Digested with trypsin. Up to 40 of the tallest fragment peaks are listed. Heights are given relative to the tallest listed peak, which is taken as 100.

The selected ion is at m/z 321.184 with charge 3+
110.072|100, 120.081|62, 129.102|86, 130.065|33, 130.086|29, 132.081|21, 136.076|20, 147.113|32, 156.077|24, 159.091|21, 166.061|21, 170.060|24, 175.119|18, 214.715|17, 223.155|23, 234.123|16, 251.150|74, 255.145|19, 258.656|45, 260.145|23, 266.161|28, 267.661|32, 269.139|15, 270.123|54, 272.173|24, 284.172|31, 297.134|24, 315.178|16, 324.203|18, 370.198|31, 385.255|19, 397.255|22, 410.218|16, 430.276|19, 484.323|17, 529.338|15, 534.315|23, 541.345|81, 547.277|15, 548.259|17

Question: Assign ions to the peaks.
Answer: 147.113 y1 +K, 284.172 y2 +H, 397.255 y3 +L, 534.315 y4 +H, 267.661 y4++, 324.203 y5++ +I, 129.102 y1-H2O, 130.086 y1-NH3, 266.161 y2-H2O, 297.134 b2-H2O, 410.218 b3-H2O, 547.277 b4-H2O, 548.259 b4-NH3, 315.178 parent-H2O+++, 110.072 H immonium, 159.091 W immonium

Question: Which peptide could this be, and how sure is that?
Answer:
1. QWIHLHK (confident, 99%)

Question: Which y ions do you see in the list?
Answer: y1, y2, y3, y4 and y5.

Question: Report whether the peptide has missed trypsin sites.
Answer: No, none.